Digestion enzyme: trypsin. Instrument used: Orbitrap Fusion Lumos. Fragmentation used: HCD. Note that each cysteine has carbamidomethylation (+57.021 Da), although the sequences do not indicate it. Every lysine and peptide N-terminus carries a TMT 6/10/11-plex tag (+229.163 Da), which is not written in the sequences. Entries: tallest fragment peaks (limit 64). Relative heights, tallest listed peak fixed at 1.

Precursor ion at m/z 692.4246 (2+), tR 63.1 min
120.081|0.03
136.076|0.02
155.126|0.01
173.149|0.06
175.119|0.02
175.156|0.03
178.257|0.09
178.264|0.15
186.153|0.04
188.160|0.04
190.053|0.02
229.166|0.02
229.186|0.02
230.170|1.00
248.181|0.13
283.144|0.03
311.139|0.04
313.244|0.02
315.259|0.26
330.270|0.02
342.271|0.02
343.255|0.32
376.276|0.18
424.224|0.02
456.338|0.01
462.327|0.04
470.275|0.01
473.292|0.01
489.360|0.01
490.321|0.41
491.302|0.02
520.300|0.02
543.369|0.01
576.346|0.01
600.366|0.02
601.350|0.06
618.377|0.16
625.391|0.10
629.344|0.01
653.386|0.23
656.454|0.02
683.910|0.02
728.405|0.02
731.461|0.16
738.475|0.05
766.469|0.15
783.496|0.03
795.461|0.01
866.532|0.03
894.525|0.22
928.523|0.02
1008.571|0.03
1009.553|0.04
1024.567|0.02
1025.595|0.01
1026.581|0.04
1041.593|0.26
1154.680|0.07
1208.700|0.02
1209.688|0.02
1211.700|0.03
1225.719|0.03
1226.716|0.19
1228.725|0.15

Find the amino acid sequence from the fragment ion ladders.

Precursor m/z = 692.4246, charge = 2+, neutral mass = 1382.835 Da.

From the C-terminus, the y series, with water plus one proton (19.018) as its origin:
y1 376.276: +357.258 = K(+229.16)
y3 618.377: +242.101 = a gap, perhaps N + Q
y4 731.461: +113.084 = L/I
y6 1041.593: +310.132 = a gap, perhaps F + Y
How far from the last y ion to MH+? 342.25 = L/I with the terminal +229.16

Start at 1.007 (a proton) and follow the b series from the N-terminus:
b1 343.255: +342.248 = L/I with the terminal +229.16
b2 490.321: +147.066 = F
b3 653.386: +163.065 = Y
b4 766.469: +113.083 = L/I
b5 894.525: +128.056 = Q
b6 1008.571: +114.046 = N
Last b ion to whole peptide (MH+, less water): 357.26 = K(+229.16)

The assignment is IFYLQNK, and calculation gives its mass as 1382.833 Da. Note that the steps do not separate L from I.

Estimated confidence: 99%
Peak identities: {"y1": 376.276, "y3": 618.377, "y4": 731.461, "y6": 1041.593, "b1": 343.255, "b2": 490.321, "b3": 653.386, "b4": 766.469, "b5": 894.525, "b6": 1008.571, "y2-NH3": 473.292, "y3-H2O": 600.366, "y3-NH3": 601.350, "y6-NH3": 1024.567, "a1": 315.259, "a2": 462.327, "a3": 625.391, "a4": 738.475, "a5": 866.532, "precursor-NH3++": 683.910, "int(FY-CO)": 283.144, "int(FY)": 311.139, "int(FYL)": 424.224, "imm. F": 120.081, "imm. Y": 136.076, "whole tag": 230.170}
Probably co-isolated: LLSLPIQQSR, 2+, precursor 692.43. Ions: y1 175.119, b2 456.338, b3 543.369, b4 656.454, y6 728.405, y8 928.523